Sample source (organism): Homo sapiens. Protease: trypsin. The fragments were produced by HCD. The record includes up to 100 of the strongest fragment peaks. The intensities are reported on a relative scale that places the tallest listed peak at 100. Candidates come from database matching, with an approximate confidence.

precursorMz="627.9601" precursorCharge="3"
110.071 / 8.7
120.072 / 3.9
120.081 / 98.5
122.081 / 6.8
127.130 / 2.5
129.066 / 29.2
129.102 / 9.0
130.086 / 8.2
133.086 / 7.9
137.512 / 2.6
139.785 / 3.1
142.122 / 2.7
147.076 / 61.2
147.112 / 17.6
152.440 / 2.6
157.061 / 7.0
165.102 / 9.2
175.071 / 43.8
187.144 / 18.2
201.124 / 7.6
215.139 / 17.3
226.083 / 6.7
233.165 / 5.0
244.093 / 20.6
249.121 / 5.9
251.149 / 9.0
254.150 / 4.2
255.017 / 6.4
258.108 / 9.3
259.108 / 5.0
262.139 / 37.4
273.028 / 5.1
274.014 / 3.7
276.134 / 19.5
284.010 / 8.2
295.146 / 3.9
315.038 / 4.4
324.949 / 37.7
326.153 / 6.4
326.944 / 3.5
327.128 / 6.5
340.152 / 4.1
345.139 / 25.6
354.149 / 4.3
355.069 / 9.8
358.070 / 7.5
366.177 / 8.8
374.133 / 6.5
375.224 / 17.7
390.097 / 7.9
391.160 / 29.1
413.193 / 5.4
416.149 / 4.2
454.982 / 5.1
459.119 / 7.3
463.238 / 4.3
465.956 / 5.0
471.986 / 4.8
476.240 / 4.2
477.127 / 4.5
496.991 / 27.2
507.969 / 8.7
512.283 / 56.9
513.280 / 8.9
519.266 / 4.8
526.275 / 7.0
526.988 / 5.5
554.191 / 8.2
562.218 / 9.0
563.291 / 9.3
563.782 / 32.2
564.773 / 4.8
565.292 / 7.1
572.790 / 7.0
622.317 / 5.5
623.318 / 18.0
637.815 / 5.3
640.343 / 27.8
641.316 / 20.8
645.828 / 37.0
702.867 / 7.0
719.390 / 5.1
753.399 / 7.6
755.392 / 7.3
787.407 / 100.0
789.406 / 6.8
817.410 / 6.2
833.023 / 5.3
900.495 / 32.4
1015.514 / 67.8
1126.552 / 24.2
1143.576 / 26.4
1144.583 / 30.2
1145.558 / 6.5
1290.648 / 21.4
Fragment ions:
147.112: y1
262.139: y2
375.224: y3
512.283: y4
640.343: y5
787.407: y6
900.495: y7
1015.514: y8
1143.576: y9
1290.648: y10
645.828: y10++
129.102: y1-H2O
130.086: y1-NH3
623.318: y5-NH3
1126.552: y9-NH3
563.291: y9-H2O++
563.782: y9-NH3++
187.144: internal TL-CO
215.139: internal TL
244.093: internal QD
251.149: internal HL
276.134: internal FQ
366.177: internal HLD
391.160: internal FQD
413.193: internal FQH
526.275: internal IFQH
110.071: imm. H
120.081: imm. F
1144.583: y9 isotope
Peptide: (+43.01)-SSC(+57.02)TLFQDIFQHLDK (confidence 0.90)
Formula: C82H124N22O27S | Monoisotopic mass: 1880.8727 Da | Precursor error: -7.6 ppm | Explained intensity: 58% | Bonds covered: 10 of 14 | Protein's organism: Homo sapiens | Order taken from the database: S1-L5